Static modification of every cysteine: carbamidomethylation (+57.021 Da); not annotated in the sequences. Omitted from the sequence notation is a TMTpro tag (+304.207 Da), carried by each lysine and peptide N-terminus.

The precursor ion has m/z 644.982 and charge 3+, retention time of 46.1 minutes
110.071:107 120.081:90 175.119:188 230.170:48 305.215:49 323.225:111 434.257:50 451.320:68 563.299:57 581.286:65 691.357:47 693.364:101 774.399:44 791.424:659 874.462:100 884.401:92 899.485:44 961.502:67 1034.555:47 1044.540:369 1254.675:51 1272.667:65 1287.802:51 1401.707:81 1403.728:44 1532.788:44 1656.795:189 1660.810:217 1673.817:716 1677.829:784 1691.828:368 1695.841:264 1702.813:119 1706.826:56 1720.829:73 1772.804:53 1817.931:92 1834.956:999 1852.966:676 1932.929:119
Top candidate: EEQNRT(ph)PLMFQR (almost certain)
Molecular formula: C73[13C]7H131N22[15N]2O27PS; Calculated monoisotopic mass: 1931.9249 Da; Intensity explained: 30%; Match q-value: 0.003; Residues whose order the peaks leave open: N4-R5, P7-L8, M9-Q11
Fragment ions: 120.081: F immonium | 175.119: y1 | 305.215: whole tag | 434.257: b1 | 563.299: b2 | 581.286: y4 | 691.357: b3 | 693.364: b9-H3PO4++ | 774.399: y6-NH3 | 791.424: y6 | 874.462: y7-H3PO4 | 961.502: b5 | 1044.540: b6-H3PO4 | 1254.675: b8-H3PO4 | 1272.667: y10-H3PO4 | 1401.707: y11-H3PO4 | 1532.788: b10-H3PO4 | 1932.929: parent

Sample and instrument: Taxon: Rattus norvegicus. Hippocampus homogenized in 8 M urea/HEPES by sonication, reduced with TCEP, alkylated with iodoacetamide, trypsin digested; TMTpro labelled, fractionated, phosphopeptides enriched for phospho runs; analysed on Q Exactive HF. Sample details: material: hippocampus; time: aged (70 weeks old at start); tmt mix: ethanol gavage and water gavage rats; fraction: 12. The digest was prepared with trypsin. For these measurements the instrument was Q Exactive HF.